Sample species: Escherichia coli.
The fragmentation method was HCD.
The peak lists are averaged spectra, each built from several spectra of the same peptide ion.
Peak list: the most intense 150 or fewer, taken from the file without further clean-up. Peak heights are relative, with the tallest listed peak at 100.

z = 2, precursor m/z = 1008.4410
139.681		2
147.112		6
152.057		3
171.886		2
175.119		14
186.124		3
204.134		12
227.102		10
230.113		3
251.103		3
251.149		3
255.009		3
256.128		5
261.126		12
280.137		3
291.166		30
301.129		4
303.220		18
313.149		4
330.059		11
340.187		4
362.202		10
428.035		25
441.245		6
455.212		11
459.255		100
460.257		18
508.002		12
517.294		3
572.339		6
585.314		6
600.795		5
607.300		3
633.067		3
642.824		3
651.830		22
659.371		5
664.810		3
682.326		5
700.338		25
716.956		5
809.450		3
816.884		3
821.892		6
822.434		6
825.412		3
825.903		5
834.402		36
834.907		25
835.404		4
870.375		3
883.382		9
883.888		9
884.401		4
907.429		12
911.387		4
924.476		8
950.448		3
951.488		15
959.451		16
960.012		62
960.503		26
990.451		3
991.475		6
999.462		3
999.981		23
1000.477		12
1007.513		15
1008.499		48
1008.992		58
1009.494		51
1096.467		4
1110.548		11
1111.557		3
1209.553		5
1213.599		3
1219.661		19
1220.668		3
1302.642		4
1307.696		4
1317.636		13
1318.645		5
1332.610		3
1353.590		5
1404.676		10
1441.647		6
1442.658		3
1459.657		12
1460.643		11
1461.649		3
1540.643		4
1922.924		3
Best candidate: YSPELDS(+79.97)HGQYSLPASGK (99%)
Mods: phosphorylation on S7
Calculated mass: 2014.8674 Da
Matched intensity: 34%
Source protein: Inhibitor of g-type lysozyme (pliG, P76002)
Location: 89-106
Organism: Escherichia coli
Stretches of unproven order: Y1-S2, P3-Q10
Interpreted peaks: 147.112 -> y1, 186.124 -> y2-18, 204.134 -> y2, 251.103 -> b2, 256.128 -> int. PAS, 291.166 -> y3, 313.149 -> int. PASG, 340.187 -> int. PEL, 362.202 -> y4, 441.245 -> y5-18, 455.212 -> int. PELD, 459.255 -> y5, 460.257 -> y5 13C, 572.339 -> y6, 607.300 -> y12-98^2, 659.371 -> y7, 664.810 -> y13-98^2, 822.434 -> y8, 834.402 -> y16-98^2, 834.907 -> y16-98^2 13C, 835.404 -> y16-98^2 13C2, 911.387 -> b8-98, 959.451 -> p-98^2, 1096.467 -> b10-98, 1213.599 -> y12-98, 1459.657 -> b13-98, 1460.643 -> b13-98 13C, 1461.649 -> b13-98 13C2